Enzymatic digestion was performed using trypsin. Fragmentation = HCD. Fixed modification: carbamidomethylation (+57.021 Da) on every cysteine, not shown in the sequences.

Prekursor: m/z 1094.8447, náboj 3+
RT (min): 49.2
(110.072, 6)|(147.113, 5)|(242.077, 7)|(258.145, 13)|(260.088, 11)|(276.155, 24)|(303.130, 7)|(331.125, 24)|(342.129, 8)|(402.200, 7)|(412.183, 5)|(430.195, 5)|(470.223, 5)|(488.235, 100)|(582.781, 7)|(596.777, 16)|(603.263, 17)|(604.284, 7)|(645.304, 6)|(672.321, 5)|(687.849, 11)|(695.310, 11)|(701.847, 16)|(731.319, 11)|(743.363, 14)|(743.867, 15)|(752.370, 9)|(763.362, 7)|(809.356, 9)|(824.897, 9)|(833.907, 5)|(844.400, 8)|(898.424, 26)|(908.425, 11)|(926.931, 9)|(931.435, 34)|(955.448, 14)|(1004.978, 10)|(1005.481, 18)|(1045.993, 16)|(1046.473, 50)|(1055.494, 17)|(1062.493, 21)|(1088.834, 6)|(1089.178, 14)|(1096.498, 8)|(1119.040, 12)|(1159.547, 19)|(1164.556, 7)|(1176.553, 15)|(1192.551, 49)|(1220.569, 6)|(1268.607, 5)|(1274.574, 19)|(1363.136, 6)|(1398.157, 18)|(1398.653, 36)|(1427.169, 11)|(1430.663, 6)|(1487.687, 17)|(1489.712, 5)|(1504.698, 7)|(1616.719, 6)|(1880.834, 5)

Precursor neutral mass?
Applying (m/z − 1.00728) × 3 yields 3281.512 Da.

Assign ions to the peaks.
y1 +K = 147.113, y2 +E = 276.155, y4 +PD = 488.235, y5 +D = 603.263, y6 +Q = 731.319, y7 +I = 844.400, y8 +S = 931.435, y9 +N[Deamidated] = 1046.473, y10 +L = 1159.547, y11 +D = 1274.574, y13 +GV = 1430.663, y14 +G = 1487.687, y15 +E = 1616.719, y17 +TY = 1880.834, y19 2+ +PL = 1045.993, y24 2+ = 1363.136, y25 2+ +A = 1398.653, y26 2+ +G = 1427.169, b3 +GSD = 260.088, b4 +A = 331.125, b5 +V = 430.195, b8 +GAH = 695.310, b9 +N = 809.356, b10 +V = 908.425, b11 +F = 1055.494, b12 +H = 1192.551, b12 2+ = 596.777, b13 2+ +P = 645.304, b14 2+ +L = 701.847, b15 2+ +T = 752.370, b16 2+ +Y = 833.907, b17 2+ +E = 898.424, b18 2+ +G = 926.931, b19 2+ +G = 955.448, b20 2+ +V = 1004.978, b21 2+ +D = 1062.493, b22 2+ +L = 1119.040, b23 2+ +N[Deamidated] = 1176.553, b27 2+ = 1398.157, y2-H2O = 258.145, y4-H2O = 470.223, b3-H2O = 242.077, b5-H2O = 412.183, b15-H2O 2+ = 743.363, b16-H2O 2+ = 824.897, a4 = 303.130, a5 = 402.200, a12 = 1164.556, precursor-H2O 3+ = 1088.834, precursor-NH3 3+ = 1089.178, int. PDE = 342.129, immonium H = 110.072, b15-H2O 2+ M+1 = 743.867, b20 2+ M+1 = 1005.481

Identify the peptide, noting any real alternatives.
GSDAVGAHNVFHPLTYEGGVDLN[Deamidated]SIQDPDEK
Confidence: 0.99

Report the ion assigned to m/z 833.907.
m/z 833.907 is due to b16 2+, that is, the first 16 residues (GSDAVGAHNVFHPLTY), charge 2+.

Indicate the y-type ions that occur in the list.
y1, y2, y4, y5, y6, y7, y8, y9, y10, y11, y13, y14, y15, y17, y19, y24, y25 and y26.

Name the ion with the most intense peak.
m/z 488.235 is labelled y4, which refers to the last 4 residues (PDEK), charge 1+.